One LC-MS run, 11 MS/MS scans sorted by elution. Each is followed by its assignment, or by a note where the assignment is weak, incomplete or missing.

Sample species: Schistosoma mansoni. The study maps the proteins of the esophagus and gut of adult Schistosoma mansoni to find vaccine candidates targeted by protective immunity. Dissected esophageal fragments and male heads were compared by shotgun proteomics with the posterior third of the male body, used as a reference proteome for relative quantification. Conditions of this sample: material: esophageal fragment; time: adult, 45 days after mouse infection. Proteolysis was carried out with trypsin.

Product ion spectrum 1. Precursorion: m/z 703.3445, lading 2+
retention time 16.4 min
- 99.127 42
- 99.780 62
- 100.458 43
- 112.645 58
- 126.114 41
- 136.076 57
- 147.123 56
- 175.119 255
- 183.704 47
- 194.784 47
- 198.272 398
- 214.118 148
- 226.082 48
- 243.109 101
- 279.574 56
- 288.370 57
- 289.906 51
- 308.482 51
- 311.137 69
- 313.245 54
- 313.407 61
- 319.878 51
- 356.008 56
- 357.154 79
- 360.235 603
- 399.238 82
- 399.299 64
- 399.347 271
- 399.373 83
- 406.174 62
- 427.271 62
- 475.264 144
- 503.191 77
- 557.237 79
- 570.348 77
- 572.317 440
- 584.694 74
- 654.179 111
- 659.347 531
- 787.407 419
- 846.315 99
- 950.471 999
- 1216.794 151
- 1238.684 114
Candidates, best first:
- VNNQYQSPN[Deamidated]GKR [almost certain]
PTMs: deamidation on N9 | Mass error: -0.1 ppm | Explained intensity: 60% | Cleavages seen: 8 of 11 | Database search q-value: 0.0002
Annotated peaks:
- 99.127 42 none
- 99.780 62 none
- 100.458 43 none
- 112.645 58 none
- 126.114 41 none
- 136.076 57 immonium Y
- 147.123 56 none
- 175.119 255 y1
- 183.704 47 none
- 194.784 47 none
- 198.272 398 none
- 214.118 148 b2
- 226.082 48 none
- 243.109 101 internal NQ
- 279.574 56 none
- 288.370 57 none
- 289.906 51 none
- 308.482 51 none
- 311.137 69 b3-17
- 313.245 54 none
- 313.407 61 none
- 319.878 51 none
- 356.008 56 none
- 357.154 79 internal NNQ
- 360.235 603 y3
- 399.238 82 none
- 399.299 64 none
- 399.347 271 none
- 399.373 83 none
- 406.174 62 internal NQY
- 427.271 62 none
- 475.264 144 y4
- 503.191 77 none
- 557.237 79 none
- 570.348 77 none
- 572.317 440 y5
- 584.694 74 none
- 654.179 111 none
- 659.347 531 y6
- 787.407 419 y7
- 846.315 99 none
- 950.471 999 y8
- 1216.794 151 none
- 1238.684 114 none

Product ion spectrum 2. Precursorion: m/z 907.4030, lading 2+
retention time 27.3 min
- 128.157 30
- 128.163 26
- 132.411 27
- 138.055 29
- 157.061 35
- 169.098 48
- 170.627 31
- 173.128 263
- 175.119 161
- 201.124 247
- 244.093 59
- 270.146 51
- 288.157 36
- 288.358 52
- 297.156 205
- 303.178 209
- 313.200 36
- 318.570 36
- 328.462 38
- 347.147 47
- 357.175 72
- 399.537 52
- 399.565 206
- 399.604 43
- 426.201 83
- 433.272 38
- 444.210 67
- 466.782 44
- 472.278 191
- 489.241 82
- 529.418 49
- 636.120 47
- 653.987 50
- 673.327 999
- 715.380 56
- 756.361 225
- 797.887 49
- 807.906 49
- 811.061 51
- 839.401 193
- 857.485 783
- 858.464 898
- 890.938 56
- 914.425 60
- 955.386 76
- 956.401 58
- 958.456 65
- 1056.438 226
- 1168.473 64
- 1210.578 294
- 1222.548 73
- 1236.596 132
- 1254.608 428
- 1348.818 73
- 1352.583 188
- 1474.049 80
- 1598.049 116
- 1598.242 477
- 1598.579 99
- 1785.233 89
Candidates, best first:
- SISSSPAQTTT[Phospho]PSGEQR [almost certain]
PTMs: phosphorylation on T11 | Mass error: +1.3 ppm | Explained intensity: 42% | Cleavages seen: 9 of 16 | Protein match: Putative aquaporin-3 (G4V740)
Annotated peaks:
- 128.157 30 none
- 128.163 26 none
- 132.411 27 none
- 138.055 29 none
- 157.061 35 none
- 169.098 48 none
- 170.627 31 none
- 173.128 263 a2
- 175.119 161 y1
- 201.124 247 b2
- 244.093 59 none
- 270.146 51 b3-18
- 288.157 36 b3
- 288.358 52 none
- 297.156 205 internal PAQ
- 303.178 209 y2
- 313.200 36 none
- 318.570 36 none
- 328.462 38 none
- 347.147 47 none
- 357.175 72 b4-18
- 399.537 52 none
- 399.565 206 none
- 399.604 43 none
- 426.201 83 none
- 433.272 38 none
- 444.210 67 b5-18
- 466.782 44 none
- 472.278 191 none
- 489.241 82 y4
- 529.418 49 none
- 636.120 47 none
- 653.987 50 none
- 673.327 999 y6
- 715.380 56 none
- 756.361 225 y7-98
- 797.887 49 none
- 807.906 49 none
- 811.061 51 none
- 839.401 193 none
- 857.485 783 none
- 858.464 898 none
- 890.938 56 none
- 914.425 60 none
- 955.386 76 y8
- 956.401 58 none
- 958.456 65 y9-98
- 1056.438 226 y9
- 1168.473 64 none
- 1210.578 294 none
- 1222.548 73 none
- 1236.596 132 none
- 1254.608 428 y12-98
- 1348.818 73 none
- 1352.583 188 y12
- 1474.049 80 none
- 1598.049 116 none
- 1598.242 477 none
- 1598.579 99 none
- 1785.233 89 none

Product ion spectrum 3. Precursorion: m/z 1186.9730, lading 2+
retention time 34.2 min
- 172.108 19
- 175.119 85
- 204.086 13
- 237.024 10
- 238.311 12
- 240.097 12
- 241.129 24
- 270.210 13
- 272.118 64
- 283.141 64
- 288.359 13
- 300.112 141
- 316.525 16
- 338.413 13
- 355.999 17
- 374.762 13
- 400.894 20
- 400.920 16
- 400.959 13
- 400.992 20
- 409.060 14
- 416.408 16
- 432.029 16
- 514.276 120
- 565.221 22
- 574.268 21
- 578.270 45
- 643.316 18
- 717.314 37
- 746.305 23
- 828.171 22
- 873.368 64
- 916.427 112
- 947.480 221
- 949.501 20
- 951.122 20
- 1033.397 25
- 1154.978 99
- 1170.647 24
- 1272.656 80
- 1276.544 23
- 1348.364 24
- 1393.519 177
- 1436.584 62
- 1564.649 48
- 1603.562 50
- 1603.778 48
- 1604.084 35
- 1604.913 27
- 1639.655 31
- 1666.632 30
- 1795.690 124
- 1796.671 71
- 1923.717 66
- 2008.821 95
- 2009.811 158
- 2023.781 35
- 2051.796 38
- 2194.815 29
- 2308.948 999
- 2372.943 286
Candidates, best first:
- C[Pyro-carbamidomethyl]RPGQYQC[Carbamidomethyl]SSGEC[Carbamidomethyl]IEQQM[Oxidation]R [more likely than not]
Annotated peaks:
- 172.108 19 none
- 175.119 85 y1
- 204.086 13 none
- 237.024 10 none
- 238.311 12 none
- 240.097 12 none
- 241.129 24 none
- 270.210 13 none
- 272.118 64 a2
- 283.141 64 internal PGQ
- 288.359 13 none
- 300.112 141 b2
- 316.525 16 none
- 338.413 13 none
- 355.999 17 none
- 374.762 13 none
- 400.894 20 none
- 400.920 16 none
- 400.959 13 none
- 400.992 20 none
- 409.060 14 none
- 416.408 16 none
- 432.029 16 none
- 514.276 120 y4-64
- 565.221 22 b5-17
- 574.268 21 none
- 578.270 45 y4
- 643.316 18 y5-64
- 717.314 37 none
- 746.305 23 none
- 828.171 22 none
- 873.368 64 b7
- 916.427 112 y7-64
- 947.480 221 none
- 949.501 20 none
- 951.122 20 none
- 1033.397 25 b8
- 1154.978 99 precursor-64^2
- 1170.647 24 none
- 1272.656 80 none
- 1276.544 23 none
- 1348.364 24 none
- 1393.519 177 b12
- 1436.584 62 y12-64
- 1564.649 48 y13-64
- 1603.562 50 none
- 1603.778 48 none
- 1604.084 35 none
- 1604.913 27 none
- 1639.655 31 none
- 1666.632 30 b14
- 1795.690 124 b15
- 1796.671 71 none
- 1923.717 66 b16
- 2008.821 95 none
- 2009.811 158 none
- 2023.781 35 none
- 2051.796 38 b17
- 2194.815 29 none
- 2308.948 999 none
- 2372.943 286 precursor

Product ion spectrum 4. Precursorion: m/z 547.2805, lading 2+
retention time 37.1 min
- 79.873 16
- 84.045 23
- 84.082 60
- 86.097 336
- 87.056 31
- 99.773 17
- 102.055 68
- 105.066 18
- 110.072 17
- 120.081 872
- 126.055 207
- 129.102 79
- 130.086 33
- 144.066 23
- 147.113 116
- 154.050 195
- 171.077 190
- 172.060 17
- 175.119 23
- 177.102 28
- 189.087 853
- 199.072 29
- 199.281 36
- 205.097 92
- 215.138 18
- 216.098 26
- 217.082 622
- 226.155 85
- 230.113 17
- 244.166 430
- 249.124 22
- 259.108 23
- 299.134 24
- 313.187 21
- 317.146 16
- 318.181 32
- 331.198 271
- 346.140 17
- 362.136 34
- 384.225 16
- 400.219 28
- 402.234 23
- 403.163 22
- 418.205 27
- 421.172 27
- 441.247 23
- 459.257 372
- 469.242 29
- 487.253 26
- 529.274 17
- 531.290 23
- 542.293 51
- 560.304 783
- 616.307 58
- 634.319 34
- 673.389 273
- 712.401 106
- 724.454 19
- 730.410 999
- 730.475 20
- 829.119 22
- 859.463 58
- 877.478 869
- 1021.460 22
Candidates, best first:
- SEFGLTGASPK [more likely than not]
Annotated peaks:
- 79.873 16 none
- 84.045 23 immonium E-18
- 84.082 60 immonium K-17
- 86.097 336 immonium L/I
- 87.056 31 none
- 99.773 17 none
- 102.055 68 immonium E
- 105.066 18 none
- 110.072 17 none
- 120.081 872 immonium F
- 126.055 207 none
- 129.102 79 y1-18
- 130.086 33 y1-17
- 144.066 23 none
- 147.113 116 y1
- 154.050 195 none
- 171.077 190 none
- 172.060 17 none
- 175.119 23 none
- 177.102 28 internal FG-28
- 189.087 853 a2
- 199.072 29 b2-18
- 199.281 36 none
- 205.097 92 internal FG
- 215.138 18 internal LT
- 216.098 26 internal GAS
- 217.082 622 b2
- 226.155 85 y2-18
- 230.113 17 internal TGA
- 244.166 430 y2
- 249.124 22 none
- 259.108 23 none
- 299.134 24 none
- 313.187 21 y3-18
- 317.146 16 internal TGAS
- 318.181 32 internal FGL
- 331.198 271 y3
- 346.140 17 b3-18
- 362.136 34 none
- 384.225 16 y4-18
- 400.219 28 none
- 402.234 23 y4
- 403.163 22 b4-18
- 418.205 27 none
- 421.172 27 b4
- 441.247 23 y5-18
- 459.257 372 y5
- 469.242 29 none
- 487.253 26 none
- 529.274 17 none
- 531.290 23 none
- 542.293 51 y6-18
- 560.304 783 y6
- 616.307 58 none
- 634.319 34 none
- 673.389 273 y7
- 712.401 106 y8-18
- 724.454 19 none
- 730.410 999 y8
- 730.475 20 none
- 829.119 22 none
- 859.463 58 y9-18
- 877.478 869 y9
- 1021.460 22 none

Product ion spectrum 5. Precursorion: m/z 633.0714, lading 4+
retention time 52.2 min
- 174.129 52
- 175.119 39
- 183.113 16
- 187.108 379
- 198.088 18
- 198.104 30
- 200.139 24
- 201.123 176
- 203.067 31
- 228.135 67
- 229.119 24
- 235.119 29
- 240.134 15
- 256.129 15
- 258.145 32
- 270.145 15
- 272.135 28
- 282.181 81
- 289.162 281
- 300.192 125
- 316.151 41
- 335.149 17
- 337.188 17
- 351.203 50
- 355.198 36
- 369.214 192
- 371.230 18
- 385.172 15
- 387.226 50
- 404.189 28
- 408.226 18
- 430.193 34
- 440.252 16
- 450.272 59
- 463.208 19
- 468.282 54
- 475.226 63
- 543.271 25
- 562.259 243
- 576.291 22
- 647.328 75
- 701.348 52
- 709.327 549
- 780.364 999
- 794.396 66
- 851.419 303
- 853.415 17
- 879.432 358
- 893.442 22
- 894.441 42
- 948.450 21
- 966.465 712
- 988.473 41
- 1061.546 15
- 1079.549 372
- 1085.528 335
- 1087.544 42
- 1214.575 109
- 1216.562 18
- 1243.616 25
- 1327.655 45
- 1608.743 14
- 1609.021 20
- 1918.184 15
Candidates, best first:
- SLSDLNLSQDKIEPHGFAIQC[Carbamidomethyl]R as its M+1 isotope [almost certain]
PTMs: carbamidomethylation on C21 | Explained intensity: 20% | Cleavages seen: 13 of 21 | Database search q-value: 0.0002
Annotated peaks:
- 174.129 52 none
- 175.119 39 y1
- 183.113 16 b2-18
- 187.108 379 none
- 198.088 18 none
- 198.104 30 none
- 200.139 24 none
- 201.123 176 b2
- 203.067 31 none
- 228.135 67 none
- 229.119 24 none
- 235.119 29 none
- 240.134 15 none
- 256.129 15 none
- 258.145 32 none
- 270.145 15 b3-18
- 272.135 28 none
- 282.181 81 none
- 289.162 281 none
- 300.192 125 none
- 316.151 41 none
- 335.149 17 y2
- 337.188 17 none
- 351.203 50 none
- 355.198 36 none
- 369.214 192 none
- 371.230 18 none
- 385.172 15 b4-18
- 387.226 50 none
- 404.189 28 none
- 408.226 18 none
- 430.193 34 none
- 440.252 16 none
- 450.272 59 none
- 463.208 19 y3
- 468.282 54 none
- 475.226 63 none
- 543.271 25 y9^2
- 562.259 243 none
- 576.291 22 y4
- 647.328 75 y5
- 701.348 52 none
- 709.327 549 none
- 780.364 999 none
- 794.396 66 y6
- 851.419 303 y7
- 853.415 17 none
- 879.432 358 none
- 893.442 22 y15^2
- 894.441 42 none
- 948.450 21 none
- 966.465 712 none
- 988.473 41 y8
- 1061.546 15 none
- 1079.549 372 none
- 1085.528 335 y9
- 1087.544 42 none
- 1214.575 109 y10
- 1216.562 18 none
- 1243.616 25 none
- 1327.655 45 y11
- 1608.743 14 none
- 1609.021 20 none
- 1918.184 15 none

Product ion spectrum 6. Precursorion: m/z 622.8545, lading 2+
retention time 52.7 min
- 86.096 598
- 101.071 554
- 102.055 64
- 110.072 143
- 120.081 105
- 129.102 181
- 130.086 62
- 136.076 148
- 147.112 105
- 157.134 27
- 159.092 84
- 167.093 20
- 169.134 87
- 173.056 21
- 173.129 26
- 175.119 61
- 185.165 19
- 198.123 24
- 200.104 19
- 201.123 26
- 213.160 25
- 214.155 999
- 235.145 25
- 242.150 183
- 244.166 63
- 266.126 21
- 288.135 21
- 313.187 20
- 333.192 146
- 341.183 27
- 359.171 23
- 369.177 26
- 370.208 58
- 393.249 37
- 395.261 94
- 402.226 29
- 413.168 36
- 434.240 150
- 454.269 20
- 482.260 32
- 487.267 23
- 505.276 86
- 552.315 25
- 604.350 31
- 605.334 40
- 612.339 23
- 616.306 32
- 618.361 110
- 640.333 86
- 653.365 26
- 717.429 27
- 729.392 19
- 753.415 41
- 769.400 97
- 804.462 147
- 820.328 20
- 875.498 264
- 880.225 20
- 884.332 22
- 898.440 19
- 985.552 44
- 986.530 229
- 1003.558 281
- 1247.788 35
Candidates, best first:
- [Carbamidomethyl]-ALQASVLATWK [more likely than not]
Annotated peaks:
- 86.096 598 immonium L/I
- 101.071 554 a1
- 102.055 64 none
- 110.072 143 none
- 120.081 105 none
- 129.102 181 y1-18
- 130.086 62 y1-17
- 136.076 148 none
- 147.112 105 y1
- 157.134 27 none
- 159.092 84 immonium W
- 167.093 20 none
- 169.134 87 none
- 173.056 21 none
- 173.129 26 none
- 175.119 61 none
- 185.165 19 internal VL-28
- 198.123 24 none
- 200.104 19 internal QA
- 201.123 26 none
- 213.160 25 internal VL
- 214.155 999 a2
- 235.145 25 none
- 242.150 183 b2
- 244.166 63 none
- 266.126 21 none
- 288.135 21 internal TW
- 313.187 20 internal LQA
- 333.192 146 y2
- 341.183 27 none
- 359.171 23 internal ATW
- 369.177 26 none
- 370.208 58 b3
- 393.249 37 none
- 395.261 94 none
- 402.226 29 none
- 413.168 36 none
- 434.240 150 y3
- 454.269 20 none
- 482.260 32 none
- 487.267 23 y4-18
- 505.276 86 y4
- 552.315 25 none
- 604.350 31 none
- 605.334 40 none
- 612.339 23 none
- 616.306 32 none
- 618.361 110 y5
- 640.333 86 none
- 653.365 26 none
- 717.429 27 y6
- 729.392 19 none
- 753.415 41 none
- 769.400 97 none
- 804.462 147 y7
- 820.328 20 none
- 875.498 264 y8
- 880.225 20 none
- 884.332 22 none
- 898.440 19 none
- 985.552 44 y9-18
- 986.530 229 y9-17
- 1003.558 281 y9
- 1247.788 35 none

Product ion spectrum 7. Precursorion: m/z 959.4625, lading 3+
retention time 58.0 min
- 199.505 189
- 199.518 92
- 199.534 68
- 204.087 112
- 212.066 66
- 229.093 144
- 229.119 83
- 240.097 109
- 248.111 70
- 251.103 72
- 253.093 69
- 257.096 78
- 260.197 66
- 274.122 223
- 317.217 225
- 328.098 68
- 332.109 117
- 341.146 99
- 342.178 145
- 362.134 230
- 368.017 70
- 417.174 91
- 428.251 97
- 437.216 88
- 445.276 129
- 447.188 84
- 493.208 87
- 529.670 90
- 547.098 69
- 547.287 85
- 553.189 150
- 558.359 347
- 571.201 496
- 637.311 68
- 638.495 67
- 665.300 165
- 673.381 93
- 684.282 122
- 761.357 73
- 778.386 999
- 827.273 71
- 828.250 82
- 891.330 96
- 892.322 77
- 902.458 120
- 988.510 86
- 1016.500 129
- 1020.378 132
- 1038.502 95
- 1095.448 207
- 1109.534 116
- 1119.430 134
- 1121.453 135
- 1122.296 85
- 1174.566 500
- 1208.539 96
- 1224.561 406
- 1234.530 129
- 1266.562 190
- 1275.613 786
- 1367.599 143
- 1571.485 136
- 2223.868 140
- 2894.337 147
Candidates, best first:
- NNLADHLPYADYTLTGTNNN[Deamidated]DIQGIK [about even]
- NNLADHLPYADYTLTGTNN[Deamidated]NDIQGIK [about even]
Annotated peaks (best match):
- 199.505 189 none
- 199.518 92 none
- 199.534 68 none
- 204.087 112 none
- 212.066 66 b2-17
- 229.093 144 b2
- 229.119 83 internal DI
- 240.097 109 none
- 248.111 70 none
- 251.103 72 none
- 253.093 69 internal DH
- 257.096 78 none
- 260.197 66 y2
- 274.122 223 none
- 317.217 225 y3
- 328.098 68 none
- 332.109 117 none
- 341.146 99 none
- 342.178 145 b3
- 362.134 230 none
- 368.017 70 none
- 417.174 91 none
- 428.251 97 y4-17
- 437.216 88 internal LADH
- 445.276 129 y4
- 447.188 84 internal PYAD
- 493.208 87 none
- 529.670 90 none
- 547.098 69 none
- 547.287 85 none
- 553.189 150 none
- 558.359 347 y5
- 571.201 496 none
- 637.311 68 none
- 638.495 67 none
- 665.300 165 b6
- 673.381 93 y6
- 684.282 122 none
- 761.357 73 b7-17
- 778.386 999 b7
- 827.273 71 none
- 828.250 82 none
- 891.330 96 none
- 892.322 77 none
- 902.458 120 y8
- 988.510 86 none
- 1016.500 129 y9
- 1020.378 132 none
- 1038.502 95 b9
- 1095.448 207 none
- 1109.534 116 b10
- 1119.430 134 none
- 1121.453 135 none
- 1122.296 85 none
- 1174.566 500 y11
- 1208.539 96 none
- 1224.561 406 b11
- 1234.530 129 none
- 1266.562 190 none
- 1275.613 786 y12
- 1367.599 143 none
- 1571.485 136 none
- 2223.868 140 none
- 2894.337 147 none

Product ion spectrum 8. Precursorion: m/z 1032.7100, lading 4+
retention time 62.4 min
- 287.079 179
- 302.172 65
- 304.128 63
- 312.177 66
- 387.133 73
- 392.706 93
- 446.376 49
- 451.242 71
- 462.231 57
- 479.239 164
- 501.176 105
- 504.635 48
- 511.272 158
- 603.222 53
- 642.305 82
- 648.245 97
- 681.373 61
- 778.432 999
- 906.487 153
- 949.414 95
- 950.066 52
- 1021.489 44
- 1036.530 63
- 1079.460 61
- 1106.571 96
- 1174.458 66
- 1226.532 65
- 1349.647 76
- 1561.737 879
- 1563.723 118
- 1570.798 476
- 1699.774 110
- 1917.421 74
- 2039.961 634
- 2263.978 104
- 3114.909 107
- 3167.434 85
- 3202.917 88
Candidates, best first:
- TISPC[Carbamidomethyl]ENFFQYAC[Carbamidomethyl]GSYYPPFHPDQN[Deamidated]AEQPAVQAHR [more likely than not]
- TISPC[Carbamidomethyl]ENFFQYAC[Carbamidomethyl]GSYYPPFHPDQ[Deamidated]NAEQPAVQAHR [less likely]
Protein match: Family M13 non-peptidase homologue (M13 family) (A0A3Q0KBE3)
Annotated peaks (best match):
- 287.079 179 none
- 302.172 65 b3
- 304.128 63 none
- 312.177 66 y2
- 387.133 73 internal PC[Carbamidomethyl]E
- 392.706 93 none
- 446.376 49 none
- 451.242 71 none
- 462.231 57 none
- 479.239 164 internal PPFH
- 501.176 105 internal PC[Carbamidomethyl]EN
- 504.635 48 none
- 511.272 158 y4
- 603.222 53 none
- 642.305 82 none
- 648.245 97 internal PC[Carbamidomethyl]ENF
- 681.373 61 y6
- 778.432 999 y7
- 906.487 153 y8
- 949.414 95 b8
- 950.066 52 none
- 1021.489 44 none
- 1036.530 63 none
- 1079.460 61 b9-17
- 1106.571 96 y10
- 1174.458 66 none
- 1226.532 65 none
- 1349.647 76 y12
- 1561.737 879 y14
- 1563.723 118 none
- 1570.798 476 none
- 1699.774 110 none
- 1917.421 74 none
- 2039.961 634 y18
- 2263.978 104 none
- 3114.909 107 none
- 3167.434 85 none
- 3202.917 88 none

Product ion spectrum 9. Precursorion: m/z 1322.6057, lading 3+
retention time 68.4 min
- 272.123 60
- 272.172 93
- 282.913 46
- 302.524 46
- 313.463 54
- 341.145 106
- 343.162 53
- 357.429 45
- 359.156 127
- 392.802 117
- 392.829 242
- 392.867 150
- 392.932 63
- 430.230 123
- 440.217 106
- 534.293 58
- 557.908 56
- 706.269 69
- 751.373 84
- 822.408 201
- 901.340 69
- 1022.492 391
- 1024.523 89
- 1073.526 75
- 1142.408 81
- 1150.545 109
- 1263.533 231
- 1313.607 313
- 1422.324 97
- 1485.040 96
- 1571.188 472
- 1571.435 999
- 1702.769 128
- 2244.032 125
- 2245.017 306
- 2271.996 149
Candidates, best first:
- SVDGVPYC[Carbamidomethyl]ESVVQHYPESTEFQLYQAEAYINADR as its M+1 isotope [about even]
Annotated peaks:
- 272.123 60 internal VDG
- 272.172 93 none
- 282.913 46 none
- 302.524 46 none
- 313.463 54 none
- 341.145 106 b4-18
- 343.162 53 none
- 357.429 45 none
- 359.156 127 b4
- 392.802 117 none
- 392.829 242 none
- 392.867 150 none
- 392.932 63 none
- 430.230 123 none
- 440.217 106 b5-18
- 534.293 58 none
- 557.908 56 none
- 706.269 69 none
- 751.373 84 y6
- 822.408 201 y7
- 901.340 69 none
- 1022.492 391 y9
- 1024.523 89 none
- 1073.526 75 none
- 1142.408 81 none
- 1150.545 109 y10
- 1263.533 231 none
- 1313.607 313 y11
- 1422.324 97 none
- 1485.040 96 none
- 1571.188 472 none
- 1571.435 999 none
- 1702.769 128 b15-18
- 2244.032 125 none
- 2245.017 306 y19
- 2271.996 149 none

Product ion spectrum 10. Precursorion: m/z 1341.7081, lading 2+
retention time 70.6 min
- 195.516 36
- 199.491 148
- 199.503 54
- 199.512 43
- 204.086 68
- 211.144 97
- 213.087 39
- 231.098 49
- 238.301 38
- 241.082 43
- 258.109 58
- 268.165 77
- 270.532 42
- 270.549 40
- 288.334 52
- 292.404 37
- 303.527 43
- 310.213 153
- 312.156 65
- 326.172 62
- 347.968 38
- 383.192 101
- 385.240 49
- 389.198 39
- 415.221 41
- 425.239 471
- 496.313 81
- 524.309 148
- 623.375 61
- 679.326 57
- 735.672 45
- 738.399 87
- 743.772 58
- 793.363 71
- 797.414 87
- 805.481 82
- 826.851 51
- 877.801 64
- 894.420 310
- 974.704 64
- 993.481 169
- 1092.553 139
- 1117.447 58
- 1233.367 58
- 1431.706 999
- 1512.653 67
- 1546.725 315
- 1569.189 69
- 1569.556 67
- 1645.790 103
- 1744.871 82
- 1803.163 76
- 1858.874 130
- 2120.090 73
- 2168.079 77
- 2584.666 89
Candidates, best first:
- VALTEPLVDVVDPNQVVTNC[Carbamidomethyl]C[Carbamidomethyl]LVK [highly likely]
PTMs: carbamidomethylation on C20 and carbamidomethylation on C21 | Mass error: +9.3 ppm | Explained intensity: 60% | Cleavages seen: 10 of 23 | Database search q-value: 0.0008 | Protein match: type I protein arginine methyltransferase (PRMT1, Q4PLC2)
Annotated peaks:
- 195.516 36 none
- 199.491 148 none
- 199.503 54 none
- 199.512 43 none
- 204.086 68 none
- 211.144 97 internal PL
- 213.087 39 internal DP
- 231.098 49 internal TE
- 238.301 38 none
- 241.082 43 none
- 258.109 58 none
- 268.165 77 none
- 270.532 42 none
- 270.549 40 none
- 288.334 52 none
- 292.404 37 none
- 303.527 43 none
- 310.213 153 internal PLV
- 312.156 65 internal VDP
- 326.172 62 none
- 347.968 38 none
- 383.192 101 none
- 385.240 49 b4
- 389.198 39 none
- 415.221 41 internal ALTE
- 425.239 471 internal PLVD
- 496.313 81 none
- 524.309 148 internal PLVDV
- 623.375 61 internal PLVDVV
- 679.326 57 y5
- 735.672 45 none
- 738.399 87 none
- 743.772 58 none
- 793.363 71 y6
- 797.414 87 none
- 805.481 82 b8-18
- 826.851 51 none
- 877.801 64 none
- 894.420 310 y7
- 974.704 64 none
- 993.481 169 y8
- 1092.553 139 y9
- 1117.447 58 none
- 1233.367 58 none
- 1431.706 999 y12
- 1512.653 67 none
- 1546.725 315 y13
- 1569.189 69 none
- 1569.556 67 none
- 1645.790 103 y14
- 1744.871 82 y15
- 1803.163 76 none
- 1858.874 130 none
- 2120.090 73 none
- 2168.079 77 none
- 2584.666 89 none

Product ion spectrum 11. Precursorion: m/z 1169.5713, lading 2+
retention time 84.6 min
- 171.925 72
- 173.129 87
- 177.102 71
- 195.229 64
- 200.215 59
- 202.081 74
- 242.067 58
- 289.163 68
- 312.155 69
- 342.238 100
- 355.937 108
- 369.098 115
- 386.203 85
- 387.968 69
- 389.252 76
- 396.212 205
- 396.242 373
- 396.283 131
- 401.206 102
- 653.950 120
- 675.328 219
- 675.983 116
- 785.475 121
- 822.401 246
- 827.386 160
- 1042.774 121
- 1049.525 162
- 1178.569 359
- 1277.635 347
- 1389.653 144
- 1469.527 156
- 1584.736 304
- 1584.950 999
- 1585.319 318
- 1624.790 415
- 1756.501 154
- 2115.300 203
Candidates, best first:
- LSANSEIFAQVENLFNGEDLK [highly likely]
PTMs: none | Mass error: -8.9 ppm | Explained intensity: 23% | Cleavages seen: 6 of 20 | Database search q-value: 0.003
Annotated peaks:
- 171.925 72 none
- 173.129 87 a2
- 177.102 71 none
- 195.229 64 none
- 200.215 59 none
- 202.081 74 none
- 242.067 58 none
- 289.163 68 none
- 312.155 69 none
- 342.238 100 none
- 355.937 108 none
- 369.098 115 none
- 386.203 85 b4
- 387.968 69 none
- 389.252 76 none
- 396.212 205 none
- 396.242 373 none
- 396.283 131 none
- 401.206 102 none
- 653.950 120 none
- 675.328 219 y6
- 675.983 116 none
- 785.475 121 none
- 822.401 246 y7
- 827.386 160 none
- 1042.774 121 none
- 1049.525 162 y9
- 1178.569 359 y10
- 1277.635 347 y11
- 1389.653 144 none
- 1469.527 156 none
- 1584.736 304 none
- 1584.950 999 none
- 1585.319 318 none
- 1624.790 415 none
- 1756.501 154 none
- 2115.300 203 none